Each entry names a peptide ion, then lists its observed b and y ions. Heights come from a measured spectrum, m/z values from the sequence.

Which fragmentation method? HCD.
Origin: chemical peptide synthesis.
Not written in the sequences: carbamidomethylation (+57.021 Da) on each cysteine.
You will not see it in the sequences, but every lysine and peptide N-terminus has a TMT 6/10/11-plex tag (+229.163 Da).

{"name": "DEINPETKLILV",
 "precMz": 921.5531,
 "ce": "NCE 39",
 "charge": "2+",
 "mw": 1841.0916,
 "peakList": {"231.170": [7, "y2"], "345.197": [57, "b1"], "474.240": [100, "b2"], "587.324": [39, "b3"], "693.387": [86, "b8++"], "701.367": [66, "b4"], "749.930": [64, "b9++"], "806.472": [31, "b10++"], "814.596": [6, "y5"], "863.014": [10, "b11++"], "915.644": [6, "y6"], "927.462": [14, "b6"], "1028.510": [7, "b7"], "1141.739": [11, "y8"], "1255.782": [3, "y9"]}}

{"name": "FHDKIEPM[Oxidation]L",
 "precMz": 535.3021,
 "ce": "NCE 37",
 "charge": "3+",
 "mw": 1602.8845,
 "peakList": {"132.102": [4, "y1"], "257.652": [8, "b2++"], "279.137": [12, "y2"], "315.166": [20, "b3++"], "376.190": [32, "y3"], "377.239": [9, "b1"], "493.795": [57, "b4++"], "514.298": [18, "b2"], "550.337": [37, "b5++"], "614.858": [100, "b6++"], "629.324": [17, "b3"], "663.385": [5, "b7++"], "736.902": [3, "b8++"]}}

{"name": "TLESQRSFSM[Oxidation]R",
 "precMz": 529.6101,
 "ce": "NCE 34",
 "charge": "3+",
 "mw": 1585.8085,
 "peakList": {"175.119": [50, "y1"], "331.218": [10, "b1"], "444.302": [30, "b2"], "472.772": [30, "b6++"], "507.743": [80, "y8++"], "516.288": [20, "b7++"], "573.345": [100, "b3"], "589.822": [30, "b8++"], "633.338": [40, "b9++"], "643.287": [20, "y5"], "660.377": [20, "b4"], "706.856": [30, "b10++"]}}

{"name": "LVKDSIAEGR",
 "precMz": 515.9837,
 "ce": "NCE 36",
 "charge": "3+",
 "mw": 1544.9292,
 "peakList": {"175.119": [29, "y1"], "232.140": [100, "y2"], "343.254": [17, "b1"], "361.183": [2, "y3"], "400.294": [8, "b3++"], "432.220": [7, "y4"], "442.323": [9, "b2"], "457.807": [79, "b4++"], "501.323": [42, "b5++"], "545.304": [5, "y5"], "552.814": [11, "y8++"], "557.865": [41, "b6++"], "593.384": [53, "b7++"], "602.348": [39, "y9++"], "632.336": [52, "y6"], "657.905": [83, "b8++"], "686.416": [28, "b9++"], "747.363": [7, "y7"], "1001.640": [1, "b5"]}}

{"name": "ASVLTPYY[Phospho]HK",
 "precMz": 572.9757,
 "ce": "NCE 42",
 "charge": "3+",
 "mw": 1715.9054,
 "peakList": {"257.171": [28, "y2++"], "301.207": [15, "b1"], "376.276": [93, "y1"], "378.686": [26, "y3++"], "388.239": [54, "b2"], "460.217": [6, "y4++"], "487.308": [100, "b3"], "508.744": [17, "y5++"], "513.335": [52, "y2"], "600.392": [71, "b4"], "701.440": [33, "b5"], "756.364": [18, "y3"], "919.428": [7, "y4"], "961.556": [2, "b7"], "1016.480": [6, "y5"]}}

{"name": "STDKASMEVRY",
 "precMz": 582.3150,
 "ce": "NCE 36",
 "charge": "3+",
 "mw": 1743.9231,
 "peakList": {"182.081": [7, "y1"], "317.202": [4, "b1"], "338.182": [3, "y2"], "418.250": [2, "b2"], "437.251": [41, "y3"], "445.771": [6, "b4++"], "481.290": [10, "b5++"], "524.806": [23, "b6++"], "533.277": [30, "b3"], "590.326": [30, "b7++"], "606.834": [29, "y8++"], "654.847": [100, "b8++"], "664.348": [3, "y9++"], "697.334": [2, "y5"], "704.381": [25, "b9++"], "714.871": [16, "y10++"], "784.366": [7, "y6"], "855.403": [5, "y7"], "1179.644": [1, "b7"]}}

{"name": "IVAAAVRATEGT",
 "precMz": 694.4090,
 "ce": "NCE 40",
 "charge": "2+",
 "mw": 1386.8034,
 "peakList": {"120.066": [6, "y1"], "177.087": [3, "y2"], "306.130": [3, "y3"], "343.254": [100, "b1"], "407.177": [2, "y4"], "442.323": [58, "b2"], "455.805": [19, "b7++"], "491.324": [2, "b8++"], "513.360": [33, "b3"], "541.848": [3, "b9++"], "584.397": [51, "b4"], "606.369": [13, "b10++"], "634.315": [5, "y6"], "634.880": [6, "b11++"], "655.434": [78, "b5"], "733.384": [3, "y7"], "754.502": [23, "b6"], "804.421": [6, "y8"], "875.458": [9, "y9"], "946.495": [24, "y10"], "1045.564": [41, "y11"]}}

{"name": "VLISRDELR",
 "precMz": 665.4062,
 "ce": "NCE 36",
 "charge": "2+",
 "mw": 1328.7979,
 "peakList": {"175.119": [70, "y1"], "288.203": [100, "y2"], "329.239": [33, "b1"], "399.774": [3, "b5++"], "417.246": [55, "y3"], "442.323": [23, "b2"], "444.749": [1, "y7++"], "457.287": [9, "b6++"], "501.291": [5, "y8++"], "521.808": [13, "b7++"], "532.273": [13, "y4"], "555.407": [17, "b3"], "578.350": [13, "b8++"], "642.439": [7, "b4"], "775.406": [4, "y6"], "798.540": [7, "b5"], "888.490": [7, "y7"], "913.567": [46, "b6"], "1001.574": [13, "y8"], "1042.609": [47, "b7"], "1155.693": [30, "b8"]}}

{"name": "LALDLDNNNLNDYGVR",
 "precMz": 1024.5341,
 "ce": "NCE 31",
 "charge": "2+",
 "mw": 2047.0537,
 "peakList": {"175.119": [24, "y1"], "274.187": [2, "y2"], "331.209": [7, "y3"], "343.254": [42, "b1"], "414.291": [40, "b2"], "494.272": [100, "y4"], "527.375": [26, "b3"], "609.299": [6, "y5"], "642.402": [81, "b4"], "723.342": [7, "y6"], "755.486": [15, "b5"], "836.426": [6, "y7"], "870.513": [55, "b6"], "950.469": [7, "y8"], "984.556": [10, "b7"], "1064.512": [7, "y9"], "1098.599": [9, "b8"], "1178.555": [58, "y10"], "1212.642": [10, "b9"], "1293.582": [15, "y11"], "1325.726": [8, "b10"], "1406.666": [43, "y12"], "1439.769": [4, "b11"], "1521.693": [18, "y13"], "1554.796": [33, "b12"], "1634.777": [14, "y14"], "1705.814": [20, "y15"], "1717.859": [2, "b13"], "1774.881": [2, "b14"], "1873.949": [5, "b15"]}}

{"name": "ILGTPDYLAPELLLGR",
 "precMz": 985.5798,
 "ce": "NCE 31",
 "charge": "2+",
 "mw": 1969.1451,
 "peakList": {"175.119": [9, "y1"], "343.254": [54, "b1"], "345.224": [3, "y3"], "456.338": [41, "b2"], "458.309": [4, "y4"], "513.360": [21, "b3"], "571.393": [14, "y5"], "614.407": [78, "b4"], "678.880": [3, "y12++"], "797.488": [22, "y7"], "826.487": [47, "b6"], "868.525": [14, "y8"], "981.609": [10, "y9"], "989.551": [9, "b7"], "1102.635": [16, "b8"], "1144.672": [55, "y10"], "1173.672": [33, "b9"], "1356.752": [100, "y12"], "1399.767": [13, "b11"], "1457.800": [13, "y13"], "1514.821": [37, "y14"], "1627.905": [59, "y15"]}}

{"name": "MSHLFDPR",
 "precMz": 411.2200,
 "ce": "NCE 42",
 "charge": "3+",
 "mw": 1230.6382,
 "peakList": {"175.119": [49, "y1"], "272.172": [100, "y2"], "293.154": [7, "b3++"], "361.211": [28, "b1"], "448.243": [47, "b2"], "534.267": [1, "y4"], "585.302": [15, "b3"]}}

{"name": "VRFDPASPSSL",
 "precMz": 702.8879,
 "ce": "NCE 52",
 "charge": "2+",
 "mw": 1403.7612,
 "peakList": {"132.102": [50, "y1"], "219.134": [44, "y2"], "306.166": [9, "y3"], "329.239": [85, "b1"], "403.219": [9, "y4"], "422.748": [29, "b5++"], "458.266": [9, "b6++"], "485.340": [44, "b2"], "632.408": [21, "b3"], "747.435": [100, "b4"], "844.488": [6, "b5"], "915.525": [6, "b6"]}}

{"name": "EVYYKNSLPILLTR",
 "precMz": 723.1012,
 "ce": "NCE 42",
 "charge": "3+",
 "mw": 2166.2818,
 "peakList": {"175.119": [80, "y1"], "276.167": [16, "y2"], "359.213": [100, "b1"], "389.251": [12, "y3"], "458.281": [56, "b2"], "502.335": [13, "y4"], "571.337": [29, "b5++"], "615.419": [4, "y5"], "621.345": [38, "b3"], "628.358": [32, "b6++"], "671.874": [66, "b7++"], "692.448": [5, "y10++"], "712.472": [49, "y6"], "728.416": [48, "b8++"], "773.980": [7, "y11++"], "776.942": [9, "b9++"], "784.408": [15, "b4"], "825.556": [7, "y7"], "833.484": [12, "b10++"], "855.511": [6, "y12++"], "890.026": [3, "b11++"], "905.045": [4, "y13++"], "912.588": [12, "y8"], "997.092": [3, "b13++"], "1026.631": [14, "y9"], "1383.889": [2, "y10"], "1552.878": [1, "b9"]}}

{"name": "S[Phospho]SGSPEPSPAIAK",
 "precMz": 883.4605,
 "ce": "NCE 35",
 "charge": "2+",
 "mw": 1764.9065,
 "peakList": {"376.276": [83, "y1"], "397.169": [26, "b1"], "447.313": [89, "y2"], "456.789": [7, "y7++"], "541.222": [9, "b3"], "560.397": [32, "y3"], "569.837": [3, "y9++"], "628.254": [12, "b4"], "631.434": [7, "y4"], "725.307": [2, "b5"], "728.487": [87, "y5"], "815.519": [13, "y6"], "854.349": [22, "b6"], "912.572": [100, "y7"], "1041.614": [5, "y8"], "1138.667": [42, "y9"], "1225.699": [5, "y10"], "1282.720": [6, "y11"], "1369.752": [6, "y12"]}}